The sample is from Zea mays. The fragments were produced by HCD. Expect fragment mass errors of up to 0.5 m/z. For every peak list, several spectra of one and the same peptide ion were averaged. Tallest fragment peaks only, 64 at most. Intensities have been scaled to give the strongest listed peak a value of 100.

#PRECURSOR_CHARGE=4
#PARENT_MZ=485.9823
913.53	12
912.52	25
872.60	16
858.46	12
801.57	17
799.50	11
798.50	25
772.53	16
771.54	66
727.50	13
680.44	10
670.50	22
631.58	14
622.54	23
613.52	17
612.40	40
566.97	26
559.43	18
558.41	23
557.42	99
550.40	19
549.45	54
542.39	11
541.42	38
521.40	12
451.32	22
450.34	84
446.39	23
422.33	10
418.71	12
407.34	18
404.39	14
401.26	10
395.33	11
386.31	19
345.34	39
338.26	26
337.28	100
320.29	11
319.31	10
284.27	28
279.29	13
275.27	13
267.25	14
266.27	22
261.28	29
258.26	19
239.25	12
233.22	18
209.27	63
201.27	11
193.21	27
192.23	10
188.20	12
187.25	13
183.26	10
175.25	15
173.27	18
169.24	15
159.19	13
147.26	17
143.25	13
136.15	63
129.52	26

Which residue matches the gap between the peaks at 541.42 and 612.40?
Measured gap 70.98 versus residue mass 71.04: a match to alanine (A).

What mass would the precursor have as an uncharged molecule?
1939.900 Da, where the mass equals 4 times (m/z − 1.00728).

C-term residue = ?
Lysine, written K.

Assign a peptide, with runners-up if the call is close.
1. AHQLVMEGYNWAHEQK [99%]

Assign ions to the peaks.
337.28 (b3), 450.34 (b4), 209.27 (b2), 136.15 (Y immonium), 549.45 (b5), 612.40 (y5), 541.42 (y4), 566.97 (y9(2+)), 912.52 (y7), 798.50 (y6), 451.32 (b4+i), 258.26 (y2-NH3), 550.40 (b5+i), 386.31 (y3-H2O), 613.52 (y5+i), 147.26 (y1), 169.24 (b3(2+)), 631.58 (y10(2+)), 404.39 (y3), 159.19 (W immonium), 275.27 (y2), 913.53 (y7+i), 521.40 (a5), 799.50 (y6+i), 542.39 (y4+i), 422.33 (a4), 680.44 (b6)

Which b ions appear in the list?
b2, b3, b4, b5 and b6.

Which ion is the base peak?
m/z: 337.28 | Ion: b3 | Description: the first 3 residues (AHQ), charge 1+